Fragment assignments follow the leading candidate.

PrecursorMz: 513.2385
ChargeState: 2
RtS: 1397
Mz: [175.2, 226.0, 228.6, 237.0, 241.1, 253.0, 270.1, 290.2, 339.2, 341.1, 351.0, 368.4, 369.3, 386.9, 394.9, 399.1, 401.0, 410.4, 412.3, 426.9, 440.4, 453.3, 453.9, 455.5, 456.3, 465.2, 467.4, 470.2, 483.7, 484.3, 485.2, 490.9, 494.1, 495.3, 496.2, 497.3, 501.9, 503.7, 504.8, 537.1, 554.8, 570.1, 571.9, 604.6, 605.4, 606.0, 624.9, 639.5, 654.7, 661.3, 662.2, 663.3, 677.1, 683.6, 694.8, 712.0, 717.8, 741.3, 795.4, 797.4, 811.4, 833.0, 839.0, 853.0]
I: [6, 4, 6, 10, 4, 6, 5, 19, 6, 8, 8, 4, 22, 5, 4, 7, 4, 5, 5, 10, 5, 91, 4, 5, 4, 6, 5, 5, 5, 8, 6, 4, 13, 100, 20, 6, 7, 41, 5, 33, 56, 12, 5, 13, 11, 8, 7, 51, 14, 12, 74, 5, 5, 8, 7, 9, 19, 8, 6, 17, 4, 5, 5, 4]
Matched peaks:
- y1 +R, 175.2
- y2 +D, 290.2
- y3 +Y, 453.3
- y4 +W, 639.5
- y6 +GT, 797.4
- b4-H2O, 369.3
- precursor-H2O^2, 503.7
Top hit: EVGTWYDR, 0.95
Modifications: none; Elemental formula: C46H64N12O15; Calculated mass: 1024.4614 Da; Precursor error: +1.0 ppm; Backbone bonds with an ion: 5 of 7; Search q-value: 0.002

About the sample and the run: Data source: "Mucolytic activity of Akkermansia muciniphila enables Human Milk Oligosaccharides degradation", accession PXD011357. This one is from Akkermansia muciniphila ATCC BAA-835. Sample conditions: strain: Muc T (ATCC BAA-835); material: cells; genotype: wild type; medium: basal medium with 0.5% purified mucin; time: 15 h. Digested with trypsin. The fragmentation method was CID, and the measurements were made on LTQ Orbitrap. Expect fragment mass errors of up to 0.5 m/z.